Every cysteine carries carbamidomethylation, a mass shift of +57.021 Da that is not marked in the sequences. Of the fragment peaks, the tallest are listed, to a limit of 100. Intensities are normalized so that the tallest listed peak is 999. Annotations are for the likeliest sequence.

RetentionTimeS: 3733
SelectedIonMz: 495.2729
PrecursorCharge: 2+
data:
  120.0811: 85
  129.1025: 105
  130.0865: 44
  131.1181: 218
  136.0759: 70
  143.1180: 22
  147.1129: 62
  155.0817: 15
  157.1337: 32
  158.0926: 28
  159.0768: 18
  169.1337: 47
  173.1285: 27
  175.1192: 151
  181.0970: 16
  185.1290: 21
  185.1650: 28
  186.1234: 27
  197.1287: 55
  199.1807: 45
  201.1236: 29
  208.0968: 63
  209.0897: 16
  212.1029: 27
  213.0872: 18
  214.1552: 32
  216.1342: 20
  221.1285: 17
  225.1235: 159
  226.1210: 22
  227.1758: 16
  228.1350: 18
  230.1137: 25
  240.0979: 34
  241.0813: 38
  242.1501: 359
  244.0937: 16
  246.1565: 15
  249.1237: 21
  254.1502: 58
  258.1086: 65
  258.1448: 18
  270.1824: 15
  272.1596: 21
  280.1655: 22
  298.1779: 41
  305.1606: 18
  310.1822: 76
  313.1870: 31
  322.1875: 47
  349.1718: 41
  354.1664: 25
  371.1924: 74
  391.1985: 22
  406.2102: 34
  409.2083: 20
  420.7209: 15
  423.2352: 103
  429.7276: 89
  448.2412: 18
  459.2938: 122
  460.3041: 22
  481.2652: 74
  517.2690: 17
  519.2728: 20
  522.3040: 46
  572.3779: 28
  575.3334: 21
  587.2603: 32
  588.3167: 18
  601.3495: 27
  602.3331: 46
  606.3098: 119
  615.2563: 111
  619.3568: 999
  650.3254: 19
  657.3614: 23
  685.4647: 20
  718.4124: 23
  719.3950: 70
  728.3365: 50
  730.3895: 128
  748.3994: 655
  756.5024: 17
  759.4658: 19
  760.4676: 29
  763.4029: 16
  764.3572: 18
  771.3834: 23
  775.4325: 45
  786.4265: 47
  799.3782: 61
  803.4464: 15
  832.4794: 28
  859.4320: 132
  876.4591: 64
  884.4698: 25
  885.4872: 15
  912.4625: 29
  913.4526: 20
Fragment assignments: 175.1192 -> y1, 322.1875 -> y2, 423.2352 -> y3, 522.3040 -> y4, 619.3568 -> y5, 310.1822 -> y5++, 748.3994 -> y6, 876.4591 -> y7, 242.1501 -> b2, 371.1924 -> b3, 158.0926 -> y1-NH3, 305.1606 -> y2-NH3, 406.2102 -> y3-NH3, 601.3495 -> y5-H2O, 602.3331 -> y5-NH3, 730.3895 -> y6-H2O, 859.4320 -> y7-NH3, 429.7276 -> y7-H2O++, 225.1235 -> b2-NH3, 354.1664 -> b3-NH3, 214.1552 -> a2, 169.1337 -> int PV-CO, 173.1285 -> int VT-CO, 197.1287 -> int PV, 201.1236 -> int VT, 221.1285 -> int TF-CO, 230.1137 -> int QE-CO, 240.0979 -> int QE-H2O, 249.1237 -> int TF, 258.1086 -> int QE, 280.1655 -> int PVT-H2O, 298.1779 -> int PVT, 120.0811 -> imm. F
Suggested sequence: LQEPVTFR
Confidence in the match: near certain, 99%
PTMs: none | Formula: C45H72N12O13 | Monoisotopic mass: 988.5342 Da | From protein: Zinc finger protein 8 (ZNF8, P17098) | Protein positions: 21-28 | Organism: Homo sapiens | Residues the ladder does not order: none

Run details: The sample is from Homo sapiens. The sample: run type: fraction series; strain: HEK293; material: cells; dose: 250 µg peptide; fraction: 05. Enzymatic digestion was performed using trypsin. Fragment ions were generated by HCD.